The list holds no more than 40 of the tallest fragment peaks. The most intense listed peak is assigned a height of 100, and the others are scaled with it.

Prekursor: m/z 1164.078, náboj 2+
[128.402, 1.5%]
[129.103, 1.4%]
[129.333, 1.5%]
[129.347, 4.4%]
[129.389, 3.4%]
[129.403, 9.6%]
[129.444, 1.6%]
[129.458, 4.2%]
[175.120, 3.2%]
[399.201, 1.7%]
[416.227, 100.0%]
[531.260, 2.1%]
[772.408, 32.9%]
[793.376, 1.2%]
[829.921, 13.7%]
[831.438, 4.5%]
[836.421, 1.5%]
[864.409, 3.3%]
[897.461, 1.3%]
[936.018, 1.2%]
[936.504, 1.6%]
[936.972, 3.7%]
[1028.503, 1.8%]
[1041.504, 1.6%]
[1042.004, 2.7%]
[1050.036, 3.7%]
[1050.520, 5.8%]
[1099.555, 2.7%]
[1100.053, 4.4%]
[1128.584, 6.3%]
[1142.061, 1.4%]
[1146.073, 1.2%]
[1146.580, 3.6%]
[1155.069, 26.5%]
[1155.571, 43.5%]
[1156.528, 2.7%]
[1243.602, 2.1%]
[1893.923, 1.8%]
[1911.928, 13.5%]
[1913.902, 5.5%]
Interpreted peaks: y1 at 175.120, y4-NH3 at 399.201, y4 at 416.227, y5 at 531.260, y15++ at 772.408, y16++ at 829.921, y9-NH3 at 897.461, y18++ at 936.972, y10-NH3 at 1028.503, y20-NH3++ at 1041.504, y20-NH3++ isotope at 1042.004, y21++ at 1099.555, y21++ isotope at 1100.053, parent-H2O++ at 1155.069, parent-NH3++ at 1155.571, b18-H2O at 1893.923, b18 at 1911.928
Sequence: EVPEVDDGTVQIMGVARDPGSR (probable)
PTMs: none | Calculated mass: 2326.1223 Da | Backbone bonds with an ion: 7 of 21 | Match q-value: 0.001 | Residues whose order the peaks leave open: V2-E4, V5-D6, G8-R17, P19-S21

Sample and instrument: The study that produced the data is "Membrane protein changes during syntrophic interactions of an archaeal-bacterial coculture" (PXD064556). Species listed for the study: Nitratidesulfovibrio vulgaris str. Hildenborough and Methanococcus maripaludis S2. Sample details: material: whole cells; medium: CCMA medium, anaerobic, 37 °C; time: stationary phase. Protease used: trypsin. Data were collected with HCD fragmentation on Orbitrap Exploris 480.